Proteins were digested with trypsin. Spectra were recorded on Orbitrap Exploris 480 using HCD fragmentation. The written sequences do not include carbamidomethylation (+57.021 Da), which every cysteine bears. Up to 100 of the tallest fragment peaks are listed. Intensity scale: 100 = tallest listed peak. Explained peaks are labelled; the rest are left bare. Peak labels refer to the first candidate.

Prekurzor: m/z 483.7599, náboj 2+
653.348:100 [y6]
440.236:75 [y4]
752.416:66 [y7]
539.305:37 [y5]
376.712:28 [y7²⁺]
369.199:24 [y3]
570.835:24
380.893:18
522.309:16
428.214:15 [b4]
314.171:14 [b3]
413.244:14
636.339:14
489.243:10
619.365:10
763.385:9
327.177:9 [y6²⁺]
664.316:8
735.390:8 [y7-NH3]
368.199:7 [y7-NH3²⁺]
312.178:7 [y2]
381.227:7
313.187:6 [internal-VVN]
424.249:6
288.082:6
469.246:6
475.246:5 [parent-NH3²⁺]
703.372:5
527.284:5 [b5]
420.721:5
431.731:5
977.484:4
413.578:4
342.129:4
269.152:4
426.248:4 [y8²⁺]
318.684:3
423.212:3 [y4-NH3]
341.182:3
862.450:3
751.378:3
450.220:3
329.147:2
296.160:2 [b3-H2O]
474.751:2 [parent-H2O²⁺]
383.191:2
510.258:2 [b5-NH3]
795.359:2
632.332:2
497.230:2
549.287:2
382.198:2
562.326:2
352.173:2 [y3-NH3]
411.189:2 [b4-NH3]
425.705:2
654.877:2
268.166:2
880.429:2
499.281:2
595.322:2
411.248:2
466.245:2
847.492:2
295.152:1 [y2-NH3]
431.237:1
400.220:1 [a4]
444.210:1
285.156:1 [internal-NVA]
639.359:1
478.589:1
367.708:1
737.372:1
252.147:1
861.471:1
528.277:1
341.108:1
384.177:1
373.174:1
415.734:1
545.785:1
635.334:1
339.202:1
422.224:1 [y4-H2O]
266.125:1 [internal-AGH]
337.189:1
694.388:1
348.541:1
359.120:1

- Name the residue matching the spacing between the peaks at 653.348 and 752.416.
  Between the peaks lies a gap of 99.068, matching valine (V), for which the residue mass is 99.068.

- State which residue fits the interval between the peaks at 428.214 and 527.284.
  The match is valine (V): gap 99.070, residue mass 99.068.

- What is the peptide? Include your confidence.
  1) DVVNVAGHR | near certain

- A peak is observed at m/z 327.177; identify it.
  You are looking at y6²⁺ at m/z 327.177, which corresponds to the last 6 residues (NVAGHR), charge 2+.

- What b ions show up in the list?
  b3, b4 and b5.

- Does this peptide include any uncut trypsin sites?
  It has none.

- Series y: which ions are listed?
  y2, y3, y4, y5, y6, y7 and y8.